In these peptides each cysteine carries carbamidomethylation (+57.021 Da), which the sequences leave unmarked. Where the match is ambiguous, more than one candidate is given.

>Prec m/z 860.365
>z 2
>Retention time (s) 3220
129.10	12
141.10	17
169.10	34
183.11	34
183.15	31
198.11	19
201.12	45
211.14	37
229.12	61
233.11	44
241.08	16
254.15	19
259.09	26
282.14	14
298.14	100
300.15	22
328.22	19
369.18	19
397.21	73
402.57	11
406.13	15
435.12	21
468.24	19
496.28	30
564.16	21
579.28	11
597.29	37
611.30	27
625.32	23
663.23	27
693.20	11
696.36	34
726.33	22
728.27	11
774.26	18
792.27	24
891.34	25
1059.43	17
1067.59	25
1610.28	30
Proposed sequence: EVAPAEVVDDGM(ox)EEVD - 0.90
Modifications: oxidation on M12 | Chemical formula: C70H110N16O32S | Monoisotopic mass: 1718.7193 Da | Share of listed intensity explained: 54% | Bonds covered: 7 of 15 | Order not shown by the fragments: E1-V2, V8-E14, V15-D16
Annotation:
y_2 +VD 233.11
b_2 +EV 229.12
b_3 +A 300.15
b_4 +P 397.21
b_5 +A 468.24
b_6 +E 597.29
b_7 +V 696.36
y_7-H2O 792.27
b_3-H2O 282.14
b_6-H2O 579.28
a_2 201.12
int PAE 298.14
int APAE 369.18
int M(ox)EE 406.13
int DDGM(ox) 435.12
int PAEVV 496.28
int PAEVVD 611.30

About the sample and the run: The sample was prepared from Schistosoma mansoni. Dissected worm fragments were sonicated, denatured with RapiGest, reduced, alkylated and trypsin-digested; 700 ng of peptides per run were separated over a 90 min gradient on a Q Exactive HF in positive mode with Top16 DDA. Sample conditions: material: esophageal fragment of adult worm; time: adult, 45 days after mouse infection. The peptides come from proteins digested with trypsin. The mass spectrometer used for acquisition was Q Exactive HF.